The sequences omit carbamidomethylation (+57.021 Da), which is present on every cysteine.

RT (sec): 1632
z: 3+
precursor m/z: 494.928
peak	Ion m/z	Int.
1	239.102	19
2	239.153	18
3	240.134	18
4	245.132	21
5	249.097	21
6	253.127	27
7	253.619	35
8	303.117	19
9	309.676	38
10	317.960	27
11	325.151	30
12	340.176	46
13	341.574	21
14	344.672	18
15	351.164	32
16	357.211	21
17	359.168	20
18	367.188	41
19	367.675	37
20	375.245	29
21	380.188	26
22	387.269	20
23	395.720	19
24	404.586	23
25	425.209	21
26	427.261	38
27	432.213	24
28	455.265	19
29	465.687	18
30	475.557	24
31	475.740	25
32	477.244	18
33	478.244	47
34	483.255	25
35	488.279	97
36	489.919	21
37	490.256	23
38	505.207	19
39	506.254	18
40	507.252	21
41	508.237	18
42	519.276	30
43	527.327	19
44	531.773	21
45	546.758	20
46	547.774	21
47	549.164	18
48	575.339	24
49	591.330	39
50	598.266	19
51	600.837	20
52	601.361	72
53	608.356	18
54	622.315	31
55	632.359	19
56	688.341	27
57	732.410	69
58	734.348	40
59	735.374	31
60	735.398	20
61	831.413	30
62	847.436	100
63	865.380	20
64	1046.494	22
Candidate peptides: {"QKEHLN(deam)MLNNLK": "75%"}
Identified fragments: 239.15 b2-H2O+ | 240.13 b2-NH3+ | 253.13 b4-H2O++ | 253.62 b4-NH3++ | 309.68 b5-H2O++ | 357.21 y3-NH3+ | 367.19 b6-H2O++ | 367.68 b6-NH3++ | 488.28 y4+ | 546.76 b9-NH3++ | 601.36 y5+ | 732.41 y6+ | 734.35 b6-NH3+ | 847.44 y7+ | 865.38 b7-NH3+

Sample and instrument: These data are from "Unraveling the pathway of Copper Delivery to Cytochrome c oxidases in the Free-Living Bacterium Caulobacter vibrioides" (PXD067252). Source species: Caulobacter vibrioides NA1000. Conditions of this sample: strain: NA1000; material: whole cells. Digestion protease: trypsin. Instrument: timsTOF Pro.